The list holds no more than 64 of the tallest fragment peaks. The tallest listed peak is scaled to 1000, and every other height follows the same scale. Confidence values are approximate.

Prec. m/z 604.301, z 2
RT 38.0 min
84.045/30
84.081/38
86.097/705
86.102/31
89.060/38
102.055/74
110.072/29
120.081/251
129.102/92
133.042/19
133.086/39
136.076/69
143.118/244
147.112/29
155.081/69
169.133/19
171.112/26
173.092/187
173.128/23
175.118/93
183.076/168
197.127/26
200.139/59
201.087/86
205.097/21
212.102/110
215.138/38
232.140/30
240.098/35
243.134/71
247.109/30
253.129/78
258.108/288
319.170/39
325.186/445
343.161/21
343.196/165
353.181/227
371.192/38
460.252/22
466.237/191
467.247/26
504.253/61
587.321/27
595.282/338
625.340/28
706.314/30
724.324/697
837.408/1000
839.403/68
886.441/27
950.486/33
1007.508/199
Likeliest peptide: EAGILEEFSGR
Estimated probability: 0.99
Matched intensity: 77%
Bonds covered: 9 of 10
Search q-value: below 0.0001
Protein: GTP:AMP phosphotransferase, mitochondrial (Adk3, A0A9P0HKY6)
Species: Nezara viridula
Stretches of unproven order: E1-A2
What each peak is:
837.408: y7
86.097: imm(L/I)
724.324: y6
595.282: y5
258.108: b3
120.081: imm(F)
143.118: internal GI-CO
353.181: b4-H2O
1007.508: y9
466.237: y4
173.092: a2
183.076: b2-H2O
343.196: a4
175.118: y1
201.087: b2
102.055: a1
243.134: internal LE
319.170: y3
371.192: b4
215.138: internal LE-CO
240.098: b3-H2O
950.486: y8
84.045: imm(E-H2O)
706.314: y6-H2O
232.140: y2
171.112: internal GI

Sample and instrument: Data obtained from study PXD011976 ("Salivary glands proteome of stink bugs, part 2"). The sample was taken from Nezara viridula. Conditions of this sample: material: salivary glands; sex and stage: mature female; extract: soluble protein extract, trypsin digest. Proteolysis: trypsin. Instrument for these spectra: Q Exactive Plus.